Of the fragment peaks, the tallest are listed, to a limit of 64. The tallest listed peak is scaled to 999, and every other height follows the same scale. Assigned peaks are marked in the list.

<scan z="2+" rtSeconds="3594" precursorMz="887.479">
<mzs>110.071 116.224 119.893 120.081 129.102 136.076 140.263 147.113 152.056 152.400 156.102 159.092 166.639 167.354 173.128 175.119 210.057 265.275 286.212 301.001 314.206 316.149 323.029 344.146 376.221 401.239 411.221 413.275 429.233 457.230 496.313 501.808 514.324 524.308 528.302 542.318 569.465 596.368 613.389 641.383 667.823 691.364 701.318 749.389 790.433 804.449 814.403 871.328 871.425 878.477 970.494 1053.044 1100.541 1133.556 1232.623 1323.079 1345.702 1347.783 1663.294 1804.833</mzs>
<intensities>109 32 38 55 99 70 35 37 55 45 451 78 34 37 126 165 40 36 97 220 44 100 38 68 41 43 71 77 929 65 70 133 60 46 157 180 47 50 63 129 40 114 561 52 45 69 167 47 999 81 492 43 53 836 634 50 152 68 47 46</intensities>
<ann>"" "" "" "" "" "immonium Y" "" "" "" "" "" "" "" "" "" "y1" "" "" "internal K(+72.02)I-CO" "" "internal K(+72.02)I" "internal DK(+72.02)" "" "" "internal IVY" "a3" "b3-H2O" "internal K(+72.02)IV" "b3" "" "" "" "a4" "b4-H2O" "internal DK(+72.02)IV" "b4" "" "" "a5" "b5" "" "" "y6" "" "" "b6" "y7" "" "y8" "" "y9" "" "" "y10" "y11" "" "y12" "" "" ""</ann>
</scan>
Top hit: LDK(+72.02)IVYVGLPNAEDR
Confidence: probable, 90%
Other possibilities: none
Mods: lactylation on K3; Theoretical neutral mass: 1772.9309 Da; Protein match: Nuclear valosin-containing protein-like (LOC113210148, A0A6J1SSG7); Observed mass: 1772.943 Da

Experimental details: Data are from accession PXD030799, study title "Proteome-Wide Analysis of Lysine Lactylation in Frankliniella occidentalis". Sample origin: Frankliniella sp. BIOUG14947-G11. Survey of lysine lactylation across the proteome of the western flower thrips, a vector of plant viruses. Whole thrips proteins were digested and lactylated peptides were enriched with an anti-lactyllysine antibody; there are no experimental groups. Sample conditions: material: whole insect; extract: anti-lactyllysine immunoaffinity enrichment. Protein digestion was performed with trypsin. The spectra come from Q Exactive HF, and fragmentation was by HCD.